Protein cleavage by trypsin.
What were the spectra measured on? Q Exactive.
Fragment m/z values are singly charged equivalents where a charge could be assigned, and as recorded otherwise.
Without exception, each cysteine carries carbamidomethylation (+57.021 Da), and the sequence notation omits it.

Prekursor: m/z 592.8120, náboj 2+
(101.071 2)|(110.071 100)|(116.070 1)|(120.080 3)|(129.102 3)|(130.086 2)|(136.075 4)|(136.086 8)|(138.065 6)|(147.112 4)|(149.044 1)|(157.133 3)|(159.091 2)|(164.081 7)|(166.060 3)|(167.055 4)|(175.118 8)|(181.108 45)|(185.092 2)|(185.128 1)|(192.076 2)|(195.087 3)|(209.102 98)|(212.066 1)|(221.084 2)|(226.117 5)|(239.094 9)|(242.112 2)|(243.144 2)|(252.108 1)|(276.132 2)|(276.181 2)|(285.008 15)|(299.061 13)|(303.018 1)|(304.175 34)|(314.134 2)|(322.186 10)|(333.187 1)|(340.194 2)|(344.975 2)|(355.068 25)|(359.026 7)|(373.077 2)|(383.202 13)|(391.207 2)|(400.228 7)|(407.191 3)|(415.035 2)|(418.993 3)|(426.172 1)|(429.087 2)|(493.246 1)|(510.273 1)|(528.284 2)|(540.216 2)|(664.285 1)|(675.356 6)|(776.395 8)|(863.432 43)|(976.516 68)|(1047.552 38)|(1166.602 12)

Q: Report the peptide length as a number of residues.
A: Peptide length = 10 residues.

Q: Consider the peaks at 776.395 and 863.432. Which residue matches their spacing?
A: The spacing of 87.037 matches serine (S), whose residue mass is 87.032.

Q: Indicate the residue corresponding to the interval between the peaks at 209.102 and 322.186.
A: Observed 113.084, residue mass 113.084, matched to leucine or isoleucine (L/I).

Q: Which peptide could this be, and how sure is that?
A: HAISTFQPQR
Estimated confidence: 0.99
Lower-ranked matches: nothing close

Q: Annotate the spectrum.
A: imm Q at 101.071; imm H at 110.071; imm F at 120.080; AI-CO internal at 157.133; y1 at 175.118; a2 at 181.108; AI internal at 185.128; b2 at 209.102; QP internal at 226.117; FQ internal at 276.132; b3-H2O at 304.175; b3 at 322.186; y3-NH3 at 383.202; b4-H2O at 391.207; y3 at 400.228; y4-H2O at 510.273; y4 at 528.284; y5 at 675.356; y6 at 776.395; y7 at 863.432; y8 at 976.516; y9 at 1047.552

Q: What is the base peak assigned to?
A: m/z 110.071 = imm H; the immonium ion of histidine.

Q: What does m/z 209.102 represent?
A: It is b2 at m/z 209.102: the first 2 residues (HA), charge 1+.

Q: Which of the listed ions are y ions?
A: y1, y3, y4, y5, y6, y7, y8 and y9.